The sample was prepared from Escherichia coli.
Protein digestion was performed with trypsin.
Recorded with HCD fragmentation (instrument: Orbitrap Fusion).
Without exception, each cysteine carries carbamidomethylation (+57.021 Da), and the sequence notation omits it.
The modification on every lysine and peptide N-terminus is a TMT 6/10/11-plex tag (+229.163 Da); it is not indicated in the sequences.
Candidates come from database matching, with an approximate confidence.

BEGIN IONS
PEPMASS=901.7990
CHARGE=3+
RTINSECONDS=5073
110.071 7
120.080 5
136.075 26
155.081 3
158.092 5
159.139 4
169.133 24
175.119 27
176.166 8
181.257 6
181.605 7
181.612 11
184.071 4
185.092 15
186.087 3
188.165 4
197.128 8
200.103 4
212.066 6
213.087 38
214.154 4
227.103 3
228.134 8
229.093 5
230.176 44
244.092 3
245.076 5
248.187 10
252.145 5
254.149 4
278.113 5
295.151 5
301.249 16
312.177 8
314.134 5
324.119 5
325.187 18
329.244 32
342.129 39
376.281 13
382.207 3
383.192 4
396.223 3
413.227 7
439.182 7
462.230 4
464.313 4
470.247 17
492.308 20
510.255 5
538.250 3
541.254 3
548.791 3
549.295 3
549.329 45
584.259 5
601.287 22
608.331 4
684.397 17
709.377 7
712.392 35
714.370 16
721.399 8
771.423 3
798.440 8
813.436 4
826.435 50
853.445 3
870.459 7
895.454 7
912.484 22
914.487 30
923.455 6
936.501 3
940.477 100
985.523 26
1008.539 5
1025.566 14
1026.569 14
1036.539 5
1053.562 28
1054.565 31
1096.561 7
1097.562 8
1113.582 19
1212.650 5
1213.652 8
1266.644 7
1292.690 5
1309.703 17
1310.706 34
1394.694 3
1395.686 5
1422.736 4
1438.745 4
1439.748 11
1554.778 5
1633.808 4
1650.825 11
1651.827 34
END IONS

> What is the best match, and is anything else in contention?
1) VYGYNNIPDEPVQASLIMGTHR (near certain)

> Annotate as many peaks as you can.
imm(H) 110.071 | imm(Y) 136.075 | y(1)-NH3 158.092 | int(PV-CO) 169.133 | y(1) 175.119 | int(PD-CO) 185.092 | int(PV) 197.128 | int(QA) 200.103 | int(PD) 213.087 | int(EP) 227.103 | int(NI) 228.134 | int(NN) 229.093 | int(DE) 245.076 | int(YN) 278.113 | y(2)-NH3 295.151 | y(2) 312.177 | int(PDE-H2O) 324.119 | int(NIP) 325.187 | int(PDE) 342.129 | int(PVQA) 396.223 | y(3) 413.227 | int(PDEP) 439.182 | y(4) 470.247 | int(PDEPV) 538.250 | y(5)-NH3 584.259 | y(5) 601.287 | b(4) 712.392 | y(6) 714.370 | a(5) 798.440 | b(5) 826.435 | y(8) 914.487 | b(6) 940.477 | y(9) 985.523 | a(7) 1025.566 | a(7) M+1 1026.569 | b(7) 1053.562 | b(7) M+1 1054.565 | y(10)-NH3 1096.561 | y(10)-NH3 M+1 1097.562 | y(10) 1113.582 | y(11) 1212.650 | y(12) 1309.703 | y(13) 1438.745 | y(15)-NH3 1633.808 | y(15) 1650.825

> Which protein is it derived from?
Phenylalanine--tRNA ligase beta subunit (pheT, Q8XE32), residues 468 to 489.

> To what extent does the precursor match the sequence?
Theoretical m/z 901.7969; mass error +2.3 ppm.

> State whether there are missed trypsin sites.
None.

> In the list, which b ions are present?
b4, b5, b6 and b7.